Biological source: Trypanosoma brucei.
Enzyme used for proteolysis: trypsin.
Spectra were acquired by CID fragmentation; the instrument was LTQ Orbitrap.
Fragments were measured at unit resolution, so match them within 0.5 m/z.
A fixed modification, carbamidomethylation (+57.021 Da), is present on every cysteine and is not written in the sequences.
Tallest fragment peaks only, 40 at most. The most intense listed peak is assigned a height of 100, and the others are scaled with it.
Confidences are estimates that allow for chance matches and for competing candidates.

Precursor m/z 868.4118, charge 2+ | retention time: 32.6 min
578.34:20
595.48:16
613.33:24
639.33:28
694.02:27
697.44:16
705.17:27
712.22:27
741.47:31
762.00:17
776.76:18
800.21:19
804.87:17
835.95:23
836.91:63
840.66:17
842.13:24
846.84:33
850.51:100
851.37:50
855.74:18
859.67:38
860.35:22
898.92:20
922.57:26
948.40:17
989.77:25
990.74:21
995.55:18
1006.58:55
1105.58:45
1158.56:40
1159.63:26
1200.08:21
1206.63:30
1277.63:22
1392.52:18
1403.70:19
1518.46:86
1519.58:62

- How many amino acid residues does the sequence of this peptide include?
  The peptide is 16 residues long.

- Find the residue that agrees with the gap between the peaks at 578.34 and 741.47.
  The peaks are 163.13 apart, matching tyrosine (Y) with residue mass 163.06.

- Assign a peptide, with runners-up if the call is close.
  TLEDATVQHYSTGDAK
Assignment confidence: 99%

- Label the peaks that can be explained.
  1006.58 y9; 1105.58 y10; 1158.56 b10; 859.67 precursor-H2O²⁺; 741.47 y7; 1206.63 y11; 639.33 y12²⁺; 1159.63 b10 iso1; 613.33 b6-H2O; 1277.63 y12; 578.34 y6; 1403.70 b13; 995.55 b9

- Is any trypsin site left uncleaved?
  Zero missed sites.

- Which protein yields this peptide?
  NOT1 (Tb10.70.6450, Q38C90), residues 1420 to 1435.

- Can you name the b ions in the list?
  b9, b10 and b13.

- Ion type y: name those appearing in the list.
  y6, y7, y9, y10, y11 and y12.